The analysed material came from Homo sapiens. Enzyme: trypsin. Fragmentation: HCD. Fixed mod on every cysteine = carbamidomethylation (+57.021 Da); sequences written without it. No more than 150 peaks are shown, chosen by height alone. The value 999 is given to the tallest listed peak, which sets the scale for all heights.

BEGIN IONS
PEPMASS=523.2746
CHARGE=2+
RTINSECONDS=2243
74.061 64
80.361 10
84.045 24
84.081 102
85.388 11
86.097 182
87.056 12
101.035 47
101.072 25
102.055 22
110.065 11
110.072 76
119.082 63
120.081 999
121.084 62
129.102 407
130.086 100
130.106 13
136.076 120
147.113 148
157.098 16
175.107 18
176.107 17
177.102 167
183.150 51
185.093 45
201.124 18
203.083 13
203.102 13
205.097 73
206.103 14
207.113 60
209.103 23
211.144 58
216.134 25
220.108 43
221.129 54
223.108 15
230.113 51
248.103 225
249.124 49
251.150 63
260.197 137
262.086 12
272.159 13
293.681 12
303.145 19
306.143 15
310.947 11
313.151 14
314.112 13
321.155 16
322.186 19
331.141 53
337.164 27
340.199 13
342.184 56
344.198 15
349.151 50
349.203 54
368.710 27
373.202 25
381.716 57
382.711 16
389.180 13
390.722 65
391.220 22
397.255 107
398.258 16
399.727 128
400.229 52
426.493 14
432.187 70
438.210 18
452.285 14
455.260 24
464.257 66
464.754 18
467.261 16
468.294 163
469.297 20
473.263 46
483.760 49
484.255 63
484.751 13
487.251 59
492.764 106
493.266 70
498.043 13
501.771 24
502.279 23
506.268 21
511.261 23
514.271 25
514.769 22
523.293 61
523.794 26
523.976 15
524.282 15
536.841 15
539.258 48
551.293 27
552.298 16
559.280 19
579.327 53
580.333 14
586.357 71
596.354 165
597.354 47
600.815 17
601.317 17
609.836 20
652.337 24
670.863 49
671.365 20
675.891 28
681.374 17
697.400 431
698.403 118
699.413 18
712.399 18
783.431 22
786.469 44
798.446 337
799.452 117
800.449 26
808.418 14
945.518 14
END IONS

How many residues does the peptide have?
It contains 9 residues.

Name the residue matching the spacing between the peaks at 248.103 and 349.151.
Gap 101.048: threonine (T), residue mass 101.048.

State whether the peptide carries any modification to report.
Yes: carbamylation on the N-terminus.

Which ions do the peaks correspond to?
m/z 74.061: T immonium
m/z 84.045: Q-NH3 immonium
m/z 84.081: K-NH3 immonium
m/z 86.097: L/I immonium
m/z 101.035: b1
m/z 101.072: Q immonium
m/z 110.072: H immonium
m/z 120.081: F immonium
m/z 121.084: F immonium isotope
m/z 129.102: y1-H2O
m/z 130.086: y1-NH3
m/z 130.106: y1-H2O isotope
m/z 147.113: y1
m/z 175.107: int. TT-CO
m/z 185.093: int. TT-H2O
m/z 203.102: int. TT
m/z 209.103: int. AH
m/z 220.108: a2
m/z 221.129: int. FT-CO
m/z 230.113: int. TQ
m/z 248.103: b2
m/z 249.124: int. FT
m/z 251.150: int. HL
m/z 260.197: y2
m/z 321.155: a3
m/z 322.186: int. AHL
m/z 331.141: b3-H2O
m/z 337.164: int. QAH
m/z 340.199: y6-H2O 2+
m/z 349.151: b3
m/z 349.203: y6 2+
m/z 390.722: y7-H2O 2+
m/z 391.220: y7-H2O 2+ isotope
m/z 397.255: y3
m/z 398.258: y3 isotope
m/z 399.727: y7 2+
m/z 400.229: y7 2+ isotope
m/z 432.187: b4-H2O
m/z 438.210: int. TQAH
m/z 464.257: y8-H2O 2+
m/z 464.754: y8-H2O 2+ isotope
m/z 468.294: y4
m/z 469.297: y4 isotope
m/z 473.263: y8 2+
m/z 514.271: parent-H2O 2+
m/z 514.769: parent-H2O 2+ isotope
m/z 579.327: y5-NH3
m/z 580.333: y5-NH3 isotope
m/z 596.354: y5
m/z 597.354: y5 isotope
m/z 697.400: y6
m/z 698.403: y6 isotope
m/z 699.413: y6 2nd isotope
m/z 798.446: y7
m/z 799.452: y7 isotope
m/z 800.449: y7 2nd isotope
m/z 945.518: y8

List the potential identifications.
{"(carb)-GFTTQAHLK": "99%"}